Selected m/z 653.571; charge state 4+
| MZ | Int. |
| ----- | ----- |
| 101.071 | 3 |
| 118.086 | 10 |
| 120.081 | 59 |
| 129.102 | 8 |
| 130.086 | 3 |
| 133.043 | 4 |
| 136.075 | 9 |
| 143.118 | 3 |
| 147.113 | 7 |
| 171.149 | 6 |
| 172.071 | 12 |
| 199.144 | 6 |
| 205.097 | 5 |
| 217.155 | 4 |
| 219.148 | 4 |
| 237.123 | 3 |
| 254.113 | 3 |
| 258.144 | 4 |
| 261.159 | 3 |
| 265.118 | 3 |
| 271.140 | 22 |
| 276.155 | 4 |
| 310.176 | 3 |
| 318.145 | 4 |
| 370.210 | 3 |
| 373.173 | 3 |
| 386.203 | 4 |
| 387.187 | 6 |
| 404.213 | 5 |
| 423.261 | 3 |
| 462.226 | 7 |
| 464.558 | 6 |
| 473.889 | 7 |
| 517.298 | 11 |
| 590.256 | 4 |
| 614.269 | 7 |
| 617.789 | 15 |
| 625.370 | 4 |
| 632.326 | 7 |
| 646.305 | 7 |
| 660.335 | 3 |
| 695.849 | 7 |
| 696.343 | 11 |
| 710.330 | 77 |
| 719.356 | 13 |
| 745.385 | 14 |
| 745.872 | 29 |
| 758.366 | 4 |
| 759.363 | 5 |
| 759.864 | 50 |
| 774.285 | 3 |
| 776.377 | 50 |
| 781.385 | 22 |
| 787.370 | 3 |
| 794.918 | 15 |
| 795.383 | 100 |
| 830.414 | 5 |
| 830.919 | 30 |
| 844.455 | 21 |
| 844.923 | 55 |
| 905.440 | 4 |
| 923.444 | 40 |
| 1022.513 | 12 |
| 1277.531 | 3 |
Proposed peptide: C[Carbamidomethyl]LQRQNRYDGQVAVFGSDLQEK
Posterior probability: 99%
Also possible: none
Mods: carbamidomethylation on C1
Matched intensity: 68%
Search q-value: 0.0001
Source protein: Ubiquitin-like modifier-activating enzyme 1 (UBA1, P22314)
Protein positions: 444-465
Interpreted peaks: Q immonium (101.071) | F immonium (120.081) | y1-18 (129.102) | y1-17 (130.086) | a1 (133.043) | Y immonium (136.075) | y1 (147.113) | int(FG) (205.097) | y2-18 (258.144) | y2 (276.155) | int(GSDL) (373.173) | y3-18 (386.203) | y3-17 (387.187) | y3 (404.213) | y8^2 (462.226) | b11^3 (473.889) | y4 (517.298) | b9^2 (617.789) | y5 (632.326) | b10^2 (646.305) | b11^2 (710.330) | y6 (719.356) | y7-18 (758.366) | b12^2 (759.864) | y7 (776.377) | b13^2 (795.383) | b14^2 (844.923) | y8-18 (905.440) | y8 (923.444) | y9 (1022.513)

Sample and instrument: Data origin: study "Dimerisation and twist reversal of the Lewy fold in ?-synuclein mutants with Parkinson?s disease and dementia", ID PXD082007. Species: Homo sapiens. The digestion used trypsin. Fragmentation | HCD.